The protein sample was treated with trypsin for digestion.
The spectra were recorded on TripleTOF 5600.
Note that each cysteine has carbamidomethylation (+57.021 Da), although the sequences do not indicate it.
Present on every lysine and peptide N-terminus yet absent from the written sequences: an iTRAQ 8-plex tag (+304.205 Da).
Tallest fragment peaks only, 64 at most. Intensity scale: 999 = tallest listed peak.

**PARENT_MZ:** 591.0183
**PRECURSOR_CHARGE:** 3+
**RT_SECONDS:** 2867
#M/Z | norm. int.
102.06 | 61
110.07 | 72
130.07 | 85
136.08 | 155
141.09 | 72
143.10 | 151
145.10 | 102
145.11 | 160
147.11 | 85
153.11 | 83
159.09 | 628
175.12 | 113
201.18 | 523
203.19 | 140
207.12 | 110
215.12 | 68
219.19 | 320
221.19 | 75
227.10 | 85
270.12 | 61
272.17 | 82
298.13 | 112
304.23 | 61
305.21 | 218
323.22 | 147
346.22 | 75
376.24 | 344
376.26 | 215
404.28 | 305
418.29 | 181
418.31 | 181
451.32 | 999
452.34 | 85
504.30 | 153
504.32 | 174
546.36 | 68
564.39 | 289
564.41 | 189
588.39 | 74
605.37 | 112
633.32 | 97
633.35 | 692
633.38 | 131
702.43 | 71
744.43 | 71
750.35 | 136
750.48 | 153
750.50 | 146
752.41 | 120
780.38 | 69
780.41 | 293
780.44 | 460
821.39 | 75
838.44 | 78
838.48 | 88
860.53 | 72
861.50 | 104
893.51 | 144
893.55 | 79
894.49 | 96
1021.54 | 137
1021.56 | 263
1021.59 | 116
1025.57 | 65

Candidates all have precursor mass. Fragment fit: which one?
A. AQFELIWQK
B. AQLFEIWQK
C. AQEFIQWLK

C, namely AQEFIQWLK.

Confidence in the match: 0.99
Interpreted peaks:
451.32 y1
564.41 y2
750.48 y3
376.24 b1
504.32 b2
633.35 b3
780.41 b4
893.51 b5
1021.56 b6
860.53 y4-H2O
861.50 y4-NH3
159.09 imm W
305.21 intact tag